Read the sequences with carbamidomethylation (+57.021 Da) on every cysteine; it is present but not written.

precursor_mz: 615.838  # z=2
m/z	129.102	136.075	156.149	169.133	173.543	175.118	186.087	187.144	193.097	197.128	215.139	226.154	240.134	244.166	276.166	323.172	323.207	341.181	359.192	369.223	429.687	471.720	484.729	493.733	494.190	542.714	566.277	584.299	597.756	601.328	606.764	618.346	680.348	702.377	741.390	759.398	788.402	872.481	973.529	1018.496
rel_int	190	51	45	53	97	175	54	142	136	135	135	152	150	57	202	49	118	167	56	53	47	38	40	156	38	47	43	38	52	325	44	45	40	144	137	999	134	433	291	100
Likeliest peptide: GSITLGTPVETR (0.99)
Mods: none | Molecular formula: C52H91N15O19 | Monoisotopic mass: 1229.6616 Da | Bond coverage: 7 of 11 | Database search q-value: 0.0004 | Precursor neutral mass: 1229.661 Da | Residues the ladder does not order: G1-I3, P8-E10
Fragment matches:
169.133 int. PV-CO
175.118 y1
187.144 int. IT-CO
197.128 int. PV
215.139 int. IT
240.134 b3-H2O
276.166 y2
341.181 b4-H2O
359.192 b4
584.299 y5-NH3
601.328 y5
702.377 y6
741.390 y7-H2O
759.398 y7
872.481 y8
973.529 y9

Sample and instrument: Proteins were proteolysed with trypsin. MS instrument: Orbitrap Fusion.